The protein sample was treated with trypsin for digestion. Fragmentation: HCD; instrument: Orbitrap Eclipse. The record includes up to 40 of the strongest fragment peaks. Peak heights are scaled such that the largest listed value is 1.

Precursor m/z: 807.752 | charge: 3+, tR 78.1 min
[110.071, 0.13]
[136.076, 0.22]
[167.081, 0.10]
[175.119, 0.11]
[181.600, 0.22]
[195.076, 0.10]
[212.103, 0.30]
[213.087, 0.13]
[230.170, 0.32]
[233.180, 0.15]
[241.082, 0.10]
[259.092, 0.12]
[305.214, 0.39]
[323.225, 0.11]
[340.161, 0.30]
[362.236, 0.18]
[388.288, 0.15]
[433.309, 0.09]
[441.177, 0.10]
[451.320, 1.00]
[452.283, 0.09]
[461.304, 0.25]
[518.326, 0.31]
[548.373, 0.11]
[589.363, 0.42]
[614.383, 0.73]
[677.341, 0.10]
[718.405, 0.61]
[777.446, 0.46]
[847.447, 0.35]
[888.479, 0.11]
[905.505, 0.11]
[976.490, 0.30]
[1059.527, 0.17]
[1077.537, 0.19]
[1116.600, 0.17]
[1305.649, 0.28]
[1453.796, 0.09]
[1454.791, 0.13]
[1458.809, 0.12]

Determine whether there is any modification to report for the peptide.
Yes, the peptide bears a TMTpro tag on the N-terminus and a TMTpro tag on K16.

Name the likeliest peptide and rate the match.
(tmtpro)-GVGAEEETLDPNQYYK(tmtpro) - 99%

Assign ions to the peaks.
136.08 [immonium Y]; 212.10 [int(PN)]; 213.09 [int(DP)]; 241.08 [int(EE-H2O)]; 259.09 [int(EE)]; 305.21 [whole tag]; 340.16 [int(PNQ)]; 362.24 [b1+]; 433.31 [a2+]; 451.32 [y1+]; 461.30 [b2+]; 518.33 [b3+]; 589.36 [b4+]; 614.38 [y2+]; 718.41 [b5+]; 777.45 [y3+]; 847.45 [b6+]; 888.48 [y4-NH3+]; 905.51 [y4+]; 976.49 [b7+]; 1059.53 [b8-H2O+]; 1077.54 [b8+]; 1116.60 [y6+]; 1305.65 [b10+]

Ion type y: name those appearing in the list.
y1, y2, y3, y4 and y6.

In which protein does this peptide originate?
Lysine--tRNA ligase (Kars1, Q99MN1), residues 61 to 76.